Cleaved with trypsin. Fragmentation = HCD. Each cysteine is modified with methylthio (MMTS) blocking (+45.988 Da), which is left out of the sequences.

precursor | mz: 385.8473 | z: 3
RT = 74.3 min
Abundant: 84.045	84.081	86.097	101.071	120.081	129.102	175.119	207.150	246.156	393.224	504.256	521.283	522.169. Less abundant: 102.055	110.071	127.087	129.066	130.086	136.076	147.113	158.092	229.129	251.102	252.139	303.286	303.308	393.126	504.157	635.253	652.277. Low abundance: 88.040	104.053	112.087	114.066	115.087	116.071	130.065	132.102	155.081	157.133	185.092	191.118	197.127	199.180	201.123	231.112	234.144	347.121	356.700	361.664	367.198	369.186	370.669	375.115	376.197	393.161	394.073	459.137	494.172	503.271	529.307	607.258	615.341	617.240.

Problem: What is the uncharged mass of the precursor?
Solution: The calculation (m/z − 1.00728) × 3 returns 1154.520 Da.

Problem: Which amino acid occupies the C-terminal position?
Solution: It is arginine (R).

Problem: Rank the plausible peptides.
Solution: KCDELQFAR
Estimated confidence: almost certain

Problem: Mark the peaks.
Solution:
84.045	immonium E-H2O
84.081	immonium K-NH3
86.097	immonium L/I
88.040	immonium D
101.071	immonium Q
102.055	immonium E
112.087	immonium R-NH3
120.081	immonium F
158.092	y1-NH3
175.119	y1
229.129	y2-NH3
246.156	y2
375.115	b3-H2O
376.197	y3-NH3
393.126	b3
393.224	y3
394.073	int CDE
494.172	a4
503.271	y4-H2O
504.157	b4-H2O
504.256	y4-NH3
521.283	y4
522.169	b4
607.258	a5
617.240	b5-H2O
635.253	b5

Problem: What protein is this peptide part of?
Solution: Little elongation complex subunit 1 (Ice1, E9Q286), residues 56 to 64.

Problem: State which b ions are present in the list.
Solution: b3, b4 and b5.